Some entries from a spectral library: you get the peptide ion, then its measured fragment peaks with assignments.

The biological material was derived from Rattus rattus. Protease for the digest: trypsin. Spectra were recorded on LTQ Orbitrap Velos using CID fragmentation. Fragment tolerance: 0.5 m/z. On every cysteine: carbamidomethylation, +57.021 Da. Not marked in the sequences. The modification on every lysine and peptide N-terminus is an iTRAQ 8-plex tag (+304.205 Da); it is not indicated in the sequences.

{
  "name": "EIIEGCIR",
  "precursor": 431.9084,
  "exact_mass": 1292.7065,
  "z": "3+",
  "peakList": {"175.12": [95, "y1"], "199.24": 29, "227.25": 29, "243.19": 63, "253.20": [22, "y4++"], "274.32": 42, "288.31": [39, "y2"], "300.23": 15, "305.31": 20, "308.83": 72, "316.86": 31, "317.84": [141, "y5++"], "329.29": 53, "330.87": [457, "b3++"], "342.27": 15, "343.16": 55, "344.10": 62, "351.14": 18, "356.26": 69, "365.40": 22, "374.37": [323, "y6++"], "381.48": 11, "386.26": 12, "395.36": [343, "b4++"], "434.32": [104, "b1"], "435.25": [10, "b1 isotope"], "442.25": 25, "448.33": [62, "y3"], "470.35": 10, "485.35": 13, "503.87": 10, "505.28": [831, "y4"], "506.27": [126, "y4 isotope"], "514.66": 13, "517.78": 15, "542.39": 11, "546.39": 71, "547.33": [999, "b2"], "548.35": [112, "b2 isotope"], "560.50": [23, "b7++"], "616.30": [39, "y5-H2O"], "617.38": [11, "y5-H2O isotope"], "634.34": [946, "y5"], "635.32": [157, "y5 isotope"], "636.44": 24, "642.43": [21, "b3-H2O"], "659.57": 23, "660.44": [317, "b3"], "661.40": [52, "b3 isotope"], "747.46": [49, "y6"], "748.50": [13, "y6 isotope"], "789.53": [25, "b4"]}
}
Confidence in the match: almost certain

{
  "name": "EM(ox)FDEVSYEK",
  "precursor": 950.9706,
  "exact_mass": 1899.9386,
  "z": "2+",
  "peakList": {"434.30": 63, "451.37": [66, "y1"], "452.34": [10, "y1 isotope"], "517.38": 17, "580.38": [21, "y2"], "581.31": 14, "664.50": 11, "728.56": 12, "743.51": [27, "y3"], "779.49": 94, "780.47": 23, "830.48": [80, "y4"], "831.52": [27, "y4 isotope"], "843.41": [80, "b4"], "844.49": [21, "b4 isotope"], "896.92": 33, "897.62": 25, "908.52": 40, "909.89": 45, "910.67": 21, "919.23": 999, "920.11": 35, "922.66": 11, "972.47": [33, "b5"], "973.50": [17, "b5 isotope"], "1007.53": 44, "1008.61": 16, "1040.56": [22, "y6-H2O"], "1058.63": [98, "y6"], "1059.59": [37, "y6 isotope"], "1071.53": [58, "b6"], "1072.55": [21, "b6 isotope"], "1076.54": 19, "1094.54": 17, "1140.57": 18, "1141.50": 10, "1158.56": [15, "b7"], "1173.59": [26, "y7"], "1174.71": [13, "y7 isotope"], "1239.66": 12, "1303.58": 15, "1320.66": [23, "y8"], "1321.63": [26, "b8"], "1386.60": 34, "1387.59": 18, "1403.68": 50, "1404.64": 38, "1449.54": 10, "1450.60": [42, "b9"], "1451.58": [20, "b9 isotope"], "1467.64": [30, "y9"], "1468.61": [22, "y9 isotope"], "1514.70": 26, "1515.71": 13, "1531.89": 13, "1532.69": 125, "1533.68": 70, "1578.62": 14, "1579.65": 14, "1596.70": 89, "1597.68": 71, "1614.79": 13, "1616.72": 18, "1617.71": 14, "1618.67": 49, "1619.70": 26, "1678.68": 16, "1679.65": 10, "1680.65": 19, "1681.62": 12, "1682.67": 50, "1683.69": 36, "1692.84": 10, "1693.81": 11, "1694.86": 14, "1756.80": 11, "1758.79": 14, "1759.75": 11}
}
Confidence in the match: almost certain

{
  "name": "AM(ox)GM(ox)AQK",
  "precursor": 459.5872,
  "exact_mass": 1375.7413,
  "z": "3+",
  "peakList": {"139.06": 15, "141.09": 20, "143.17": 29, "145.10": 36, "147.17": 17, "158.17": 12, "199.08": 21, "201.19": 101, "203.18": 38, "205.21": 30, "217.15": 14, "219.20": 87, "221.21": 32, "223.32": 19, "226.22": [31, "y1++"], "249.17": 28, "258.23": 39, "259.18": 14, "276.52": 12, "277.20": 164, "278.20": 15, "281.83": 84, "290.71": 104, "291.32": 28, "303.29": 23, "305.29": 62, "316.83": 84, "325.83": 66, "328.35": 12, "340.30": 15, "342.30": 12, "344.26": 29, "346.36": 56, "355.40": [83, "b4-H2O++"], "361.40": 11, "362.38": 15, "364.39": [564, "b4++"], "365.30": 13, "376.45": 25, "381.38": 13, "385.12": 40, "385.92": 17, "386.84": 12, "388.37": 36, "390.47": 30, "394.30": 14, "397.43": 13, "398.64": 23, "399.41": [199, "y4++"], "406.28": 19, "410.92": 13, "415.37": 56, "418.68": 12, "419.92": 31, "423.35": 12, "424.26": 16, "425.12": 14, "426.99": 18, "427.84": [22, "y5++"], "428.99": 25, "431.36": 29, "432.56": 24, "433.37": [32, "y1-H2O"], "434.33": [291, "y1-NH3"], "435.44": [33, "y1-NH3 isotope"], "463.63": 23, "464.28": 13, "472.43": 57, "475.25": 25, "493.23": 76, "494.22": 13, "503.31": 32, "521.28": 69, "522.33": 12, "527.82": 15, "536.82": 112, "544.42": 14, "562.36": [88, "b3-H2O or y2-NH3"], "563.38": 21, "578.01": 20, "579.46": [99, "y2"], "580.37": [547, "b3"], "581.36": [101, "b3 isotope"], "605.45": 18, "622.23": 24, "623.39": 12, "632.38": 59, "633.42": 15, "649.54": 70, "650.37": [999, "y3"], "651.35": [204, "y3 isotope"], "673.48": 16, "709.46": 16, "727.51": [89, "b4"], "728.53": [30, "b4 isotope"], "779.44": 26, "797.48": [245, "y4"], "798.44": 80, "926.53": [31, "b6"], "943.54": 16}
}
Confidence in the match: highly likely

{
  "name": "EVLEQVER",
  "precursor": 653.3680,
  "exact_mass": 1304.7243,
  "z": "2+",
  "peakList": {"201.15": 71, "203.19": 24, "205.27": 16, "219.17": 26, "221.16": 18, "269.15": 34, "287.18": 17, "304.25": [27, "y2"], "305.32": 27, "329.35": 23, "339.22": 17, "386.42": 15, "403.30": [33, "y3"], "406.37": [21, "a1"], "418.52": 15, "433.32": 52, "434.32": [583, "b1"], "435.31": [72, "b1 isotope"], "451.40": 29, "467.98": 16, "505.38": [76, "a2"], "513.31": [77, "y4-H2O"], "514.25": 66, "515.31": 23, "522.45": 20, "531.28": [268, "y4"], "532.33": [99, "y4 isotope"], "533.32": [368, "b2"], "534.31": [57, "b2 isotope"], "551.40": 18, "570.51": 17, "571.59": 19, "572.58": 21, "573.32": 16, "574.53": 21, "599.46": 29, "602.30": 18, "606.57": 22, "609.59": 15, "617.35": 30, "618.47": [65, "a3"], "621.62": 17, "622.53": 17, "623.63": 18, "626.42": 25, "627.35": 17, "660.37": [135, "y5"], "661.36": [35, "y5 isotope"], "698.61": 22, "756.53": [20, "y6-NH3"], "773.48": [422, "y6"], "774.53": [155, "y6 isotope"], "775.55": [245, "b4"], "776.50": [65, "b4 isotope"], "783.46": 25, "791.58": 17, "814.92": 24, "815.77": 34, "827.35": 15, "855.63": 19, "871.61": 17, "872.59": [676, "y7"], "873.57": [269, "y7 isotope"], "874.45": 18, "882.56": 17, "885.57": 16, "903.49": [179, "b5"], "904.59": [51, "b5 isotope"], "983.63": 138, "984.60": 82, "985.68": 18, "1001.63": 999, "1002.63": 535, "1003.61": 67, "1083.54": 33, "1085.58": 82, "1086.55": 42, "1087.60": 182, "1088.55": 89, "1131.66": [144, "b7"], "1132.64": [71, "b7 isotope"], "1139.72": 16, "1141.67": 42, "1142.72": 22, "1143.65": 52, "1144.63": 22, "1145.65": 43, "1146.66": 25, "1147.69": 23, "1149.71": 16, "1157.61": 59, "1158.65": 34, "1159.65": 125, "1160.61": 60, "1161.65": 139, "1162.62": 73, "1163.64": 104, "1164.64": 60, "1165.61": 58, "1166.70": 23}
}
Confidence in the match: almost certain